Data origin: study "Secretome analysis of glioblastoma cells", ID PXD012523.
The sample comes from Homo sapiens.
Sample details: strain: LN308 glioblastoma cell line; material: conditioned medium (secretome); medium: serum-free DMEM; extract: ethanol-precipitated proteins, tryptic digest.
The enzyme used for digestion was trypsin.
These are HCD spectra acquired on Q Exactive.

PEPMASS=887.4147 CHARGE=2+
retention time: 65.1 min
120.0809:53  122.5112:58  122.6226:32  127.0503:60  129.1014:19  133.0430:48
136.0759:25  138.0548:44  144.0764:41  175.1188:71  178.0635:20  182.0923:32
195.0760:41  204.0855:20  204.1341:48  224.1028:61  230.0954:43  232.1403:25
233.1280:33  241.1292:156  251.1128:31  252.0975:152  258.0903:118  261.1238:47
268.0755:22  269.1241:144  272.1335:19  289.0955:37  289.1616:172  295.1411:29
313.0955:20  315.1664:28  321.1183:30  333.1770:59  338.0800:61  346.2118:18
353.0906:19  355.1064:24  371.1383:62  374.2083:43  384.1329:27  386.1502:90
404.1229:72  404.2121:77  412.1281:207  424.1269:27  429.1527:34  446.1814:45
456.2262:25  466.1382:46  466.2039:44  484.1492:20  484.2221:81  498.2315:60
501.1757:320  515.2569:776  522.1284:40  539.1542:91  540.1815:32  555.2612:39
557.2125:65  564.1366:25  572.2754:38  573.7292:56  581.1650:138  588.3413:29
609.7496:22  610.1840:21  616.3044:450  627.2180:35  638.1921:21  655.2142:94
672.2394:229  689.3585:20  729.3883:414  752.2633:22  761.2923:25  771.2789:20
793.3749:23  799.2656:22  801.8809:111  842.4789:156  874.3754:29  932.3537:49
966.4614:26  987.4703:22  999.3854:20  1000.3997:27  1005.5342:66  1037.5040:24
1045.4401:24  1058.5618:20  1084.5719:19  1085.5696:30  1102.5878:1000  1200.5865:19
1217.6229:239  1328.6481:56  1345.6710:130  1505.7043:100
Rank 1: [Carbamidomethyl]-NPC[Carbamidomethyl]QDPYILTPENR, 0.55
Measured neutral mass: 1772.815 Da
Fragment annotation:
  133.0430 imm C(cam)
  136.0759 imm Y
  144.0764 a1
  175.1188 y1
  230.0954 int. PC[Carbamidomethyl]-CO
  233.1280 int. PY-CO
  241.1292 a2
  251.1128 b2-H2O
  252.0975 b2-NH3
  258.0903 int. PC[Carbamidomethyl]
  261.1238 int. PY
  269.1241 b2
  272.1335 y2-NH3
  289.0955 int. C[Carbamidomethyl]Q
  289.1616 y2
  374.2083 int. PYI
  386.1502 int. PC[Carbamidomethyl]Q
  404.1229 int. C[Carbamidomethyl]QD
  412.1281 b3-NH3
  429.1527 b3
  498.2315 y4-NH3
  501.1757 int. PC[Carbamidomethyl]QD
  515.2569 y4
  540.1815 b4-NH3
  557.2125 b4
  588.3413 int. PYILT
  616.3044 y5
  655.2142 b5-NH3
  672.2394 b5
  729.3883 y6
  752.2633 b6-NH3
  761.2923 int. PC[Carbamidomethyl]QDPY
  793.3749 y13-NH3^2
  801.8809 y13^2
  842.4789 y7
  932.3537 b7
  1005.5342 y8
  1045.4401 b8
  1084.5719 y9-H2O
  1085.5696 y9-NH3
  1102.5878 y9
  1200.5865 y10-NH3
  1217.6229 y10
  1328.6481 y11-NH3
  1345.6710 y11
  1505.7043 y12